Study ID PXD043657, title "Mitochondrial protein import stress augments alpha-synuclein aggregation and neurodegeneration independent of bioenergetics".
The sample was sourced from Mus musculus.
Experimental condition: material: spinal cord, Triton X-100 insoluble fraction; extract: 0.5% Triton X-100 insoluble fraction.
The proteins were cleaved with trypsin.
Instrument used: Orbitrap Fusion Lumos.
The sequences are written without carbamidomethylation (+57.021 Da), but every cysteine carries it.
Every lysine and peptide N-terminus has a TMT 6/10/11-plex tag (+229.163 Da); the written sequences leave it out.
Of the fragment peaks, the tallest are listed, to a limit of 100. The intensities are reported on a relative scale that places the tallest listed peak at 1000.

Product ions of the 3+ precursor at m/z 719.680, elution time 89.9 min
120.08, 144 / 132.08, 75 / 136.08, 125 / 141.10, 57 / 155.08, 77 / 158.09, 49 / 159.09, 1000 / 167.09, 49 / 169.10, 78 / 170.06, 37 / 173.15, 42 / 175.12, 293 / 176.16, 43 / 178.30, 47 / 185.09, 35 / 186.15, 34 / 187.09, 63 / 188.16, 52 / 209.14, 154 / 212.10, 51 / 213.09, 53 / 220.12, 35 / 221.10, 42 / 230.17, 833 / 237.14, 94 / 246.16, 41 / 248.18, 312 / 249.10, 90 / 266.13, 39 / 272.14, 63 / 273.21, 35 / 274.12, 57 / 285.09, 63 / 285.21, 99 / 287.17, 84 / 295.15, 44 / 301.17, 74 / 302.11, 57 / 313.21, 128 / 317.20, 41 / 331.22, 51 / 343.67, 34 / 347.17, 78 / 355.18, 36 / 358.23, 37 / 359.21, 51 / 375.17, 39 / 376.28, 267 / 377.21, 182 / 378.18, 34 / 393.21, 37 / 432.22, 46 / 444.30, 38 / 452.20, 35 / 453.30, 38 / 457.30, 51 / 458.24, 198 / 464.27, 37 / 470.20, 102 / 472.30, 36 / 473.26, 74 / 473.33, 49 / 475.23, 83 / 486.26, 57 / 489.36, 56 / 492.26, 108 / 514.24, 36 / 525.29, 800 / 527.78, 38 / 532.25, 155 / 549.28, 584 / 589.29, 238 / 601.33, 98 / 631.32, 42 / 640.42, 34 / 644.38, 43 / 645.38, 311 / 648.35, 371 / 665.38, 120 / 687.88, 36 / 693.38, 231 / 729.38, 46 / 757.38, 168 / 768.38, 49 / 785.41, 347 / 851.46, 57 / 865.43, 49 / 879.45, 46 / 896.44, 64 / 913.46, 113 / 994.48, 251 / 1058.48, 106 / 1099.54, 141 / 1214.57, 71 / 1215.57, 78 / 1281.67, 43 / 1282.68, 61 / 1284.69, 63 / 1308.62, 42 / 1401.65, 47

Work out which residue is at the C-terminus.
Arginine, symbol R.

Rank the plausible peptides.
M[+15.9949]PDPAWDWQHVGPGYR (confidence 0.99)

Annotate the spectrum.
175.12 -> y1+ | 492.26 -> y4+ | 549.28 -> y5+ | 648.35 -> y6+ | 785.41 -> y7+ | 393.21 -> y7++ | 913.46 -> y8+ | 1099.54 -> y9+ | 1214.57 -> y10+ | 377.21 -> b1+ | 589.29 -> b3+ | 757.38 -> b5+ | 1058.48 -> b7+ | 158.09 -> y1-NH3+ | 378.18 -> y3-NH3+ | 475.23 -> y4-NH3+ | 532.25 -> y5-NH3+ | 631.32 -> y6-NH3+ | 768.38 -> y7-NH3+ | 896.44 -> y8-NH3+ | 525.29 -> b3-CH4SO+ | 693.38 -> b5-CH4SO+ | 879.45 -> b6-CH4SO+ | 994.48 -> b7-CH4SO+ | 1308.62 -> b9-CH4SO+ | 729.38 -> a5+ | 212.10 -> internal GPG | 355.18 -> internal PAW | 375.17 -> internal GPGY | 452.20 -> internal WQH | 470.20 -> internal DPAW | 136.08 -> immonium Y | 159.09 -> immonium W | 230.17 -> tag ion | 1215.57 -> y10+ M+1